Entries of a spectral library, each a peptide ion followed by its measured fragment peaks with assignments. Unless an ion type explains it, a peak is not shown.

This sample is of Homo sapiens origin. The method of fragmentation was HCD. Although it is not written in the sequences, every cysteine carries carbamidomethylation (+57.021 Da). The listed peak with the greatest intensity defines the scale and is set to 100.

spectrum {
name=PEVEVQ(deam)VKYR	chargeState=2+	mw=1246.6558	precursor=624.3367
M/Z        height     assignment
136.076    6          Y immonium
175.119    3          y1
199.108    57         a2
201.124    8          int EV-CO
227.103    100        b2
229.119    11         int EV
326.171    29         b3
358.162    4          int EVE
427.220    5          a4
455.214    24         b4
457.227    3          int EVEV
466.278    10         y3
511.288    10         y8++
526.286    4          a5
554.283    7          b5
565.347    17         y4
566.803    3          y9-H2O++
567.302    4          y9-H2O++ M+1
575.810    5          y9++
683.325    4          b6
694.389    38         y5
793.457    46         y6
904.489    5          y7-H2O
922.500    58         y7
1021.569   78         y8
1132.602   4          y9-H2O
1150.613   29         y9
}
Estimated confidence: firm, 99%

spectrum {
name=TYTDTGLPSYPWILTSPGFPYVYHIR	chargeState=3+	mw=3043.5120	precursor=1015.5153
M/Z        height     assignment
136.076    11         Y immonium
217.082    7          int TD
237.124    74         a2
256.144    7          int PW-CO
265.118    31         b2
284.140    19         int PW
348.155    9          b3-H2O
366.166    9          b3
375.150    7          int TDTG
397.223    17         int PWI
474.258    7          y7++
510.309    10         int PWIL
588.324    10         y4
621.251    14         b6-H2O
624.831    18         y10++
631.286    9          int PSYPW
639.264    9          b6
724.347    9          a7
734.334    20         b7-H2O
744.374    16         int PSYPWI
752.345    17         b7
947.509    51         y7
973.520    22         y16++
1081.482   9          b10-H2O
1099.495   7          b10
1147.095   48         y19++
1151.599   11         y9
1248.652   100        y10
1335.683   45         y11
1436.733   51         y12
1549.813   51         y13
1662.901   13         y14
1946.029   23         y16
}
Estimated confidence: firm, 99%

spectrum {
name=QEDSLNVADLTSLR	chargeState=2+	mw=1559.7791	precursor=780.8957
M/Z        height     assignment
175.119    28         y1
230.113    23         a2
240.097    16         b2-H2O
241.081    34         b2-NH3
258.108    15         b2
355.123    18         b3-H2O
356.107    19         b3-NH3
375.234    13         y3
442.155    17         b4-H2O
443.140    40         b4-NH3
476.282    15         y4
589.365    66         y5
704.392    31         y6
771.889    32         precursor-H2O++
775.428    100        y7
874.496    48         y8
971.514    13         y9-NH3
988.539    86         y9
1101.621   21         y10
1188.657   25         y11
1303.682   40         y12
}
Estimated confidence: firm, 99%

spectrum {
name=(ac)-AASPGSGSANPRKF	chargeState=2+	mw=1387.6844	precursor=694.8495
M/Z        height     assignment
157.096    4          a2
166.085    3          y1
185.092    50         b2
242.112    6          int SPG
244.129    11         a3
254.113    4          b3-H2O
272.123    16         b3
482.256    4          y9++
510.761    6          y10++
547.334    12         y4
550.289    5          y11-H2O++
550.775    5          y11-NH3++
559.289    100        y11++
594.290    3          y12-NH3++
602.805    19         y12++
661.381    4          y5
732.411    4          y6
819.451    6          y7
876.466    15         y8
963.495    10         y9
1020.518   22         y10
1117.572   78         y11
1204.597   3          y12
}
Estimated confidence: firm, 99%

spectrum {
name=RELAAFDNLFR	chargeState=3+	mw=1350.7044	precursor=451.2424
M/Z        height     assignment
120.081    100        F immonium
157.108    3          y1-H2O
158.093    5          y1-NH3
175.119    20         y1
191.118    4          b3-H2O++
230.077    8          int DN
235.108    2          int FD-CO
263.103    8          int FD
269.125    4          b2-NH3
286.151    8          b2
305.161    8          y2-NH3
322.188    27         y2
343.161    3          int DNL
371.241    7          a3
399.235    19         b3
418.246    2          y3-NH3
435.271    14         y3
442.277    20         a4
453.245    3          b4-NH3
470.273    48         b4
513.315    42         a5
532.289    11         y4-NH3
541.310    86         b5
549.315    37         y4
646.335    2          y5-H2O
647.316    17         y5-NH3
660.384    8          a6
664.342    41         y5
688.380    9          b6
794.385    7          y6-NH3
803.405    14         b7
811.407    11         y6
882.440    3          y7
917.449    8          b8
}
Estimated confidence: firm, 99%

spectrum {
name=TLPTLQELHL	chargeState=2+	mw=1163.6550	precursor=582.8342
M/Z        height     assignment
84.045     12         E-H2O immonium
86.097     100        L/I immonium
101.071    11         Q immonium
102.055    5          E immonium
110.071    25         H immonium
132.102    23         y1
171.112    20         int PT-CO
181.097    9          int PT-H2O
187.144    97         a2
199.107    16         int PT
215.139    14         b2
251.150    8          y2-H2O
269.160    28         y2
294.181    6          b3-H2O
371.191    6          int LQE
382.245    6          y3
475.769    15         y8++
511.286    5          y4
569.293    11         int PTLQE
621.336    6          y5-H2O
639.351    6          y5
682.379    7          int PTLQEL
752.426    13         y6
853.475    13         y7
950.529    10         y8
}
Estimated confidence: firm, 99%